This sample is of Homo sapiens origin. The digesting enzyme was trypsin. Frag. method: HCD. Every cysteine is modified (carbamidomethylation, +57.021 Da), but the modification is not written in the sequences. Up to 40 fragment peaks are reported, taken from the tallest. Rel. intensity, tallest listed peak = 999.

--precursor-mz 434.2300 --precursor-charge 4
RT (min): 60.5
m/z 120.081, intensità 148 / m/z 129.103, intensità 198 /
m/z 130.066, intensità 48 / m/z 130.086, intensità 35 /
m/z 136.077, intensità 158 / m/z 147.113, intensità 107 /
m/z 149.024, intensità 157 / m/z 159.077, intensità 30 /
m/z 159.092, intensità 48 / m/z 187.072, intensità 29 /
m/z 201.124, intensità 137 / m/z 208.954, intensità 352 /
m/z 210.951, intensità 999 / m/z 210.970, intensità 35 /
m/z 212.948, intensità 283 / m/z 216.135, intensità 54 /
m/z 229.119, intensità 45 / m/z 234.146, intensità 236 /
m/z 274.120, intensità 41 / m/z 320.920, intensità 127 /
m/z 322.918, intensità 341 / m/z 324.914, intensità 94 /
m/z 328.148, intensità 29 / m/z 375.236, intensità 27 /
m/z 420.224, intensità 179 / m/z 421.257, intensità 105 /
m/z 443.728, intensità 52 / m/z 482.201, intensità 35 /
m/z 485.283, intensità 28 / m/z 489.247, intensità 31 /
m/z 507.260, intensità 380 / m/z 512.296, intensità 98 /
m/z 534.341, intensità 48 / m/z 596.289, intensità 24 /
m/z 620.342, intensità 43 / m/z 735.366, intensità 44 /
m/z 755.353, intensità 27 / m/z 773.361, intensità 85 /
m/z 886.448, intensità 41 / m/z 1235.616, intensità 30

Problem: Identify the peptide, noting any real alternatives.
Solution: {"YKGHTADLLDLSWSK": "99%"}

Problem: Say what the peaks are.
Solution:
- y4, 507.26
- y2, 234.15
- y1-H2O, 129.10
- y3, 420.22
- Y immonium, 136.08
- y1, 147.11
- b7, 773.36
- y2-H2O, 216.14
- b8++, 443.73
- W immonium, 159.09
- y6, 735.37
- y5, 620.34
- b8, 886.45
- y1-NH3, 130.09
- y4-H2O, 489.25
- b7-H2O, 755.35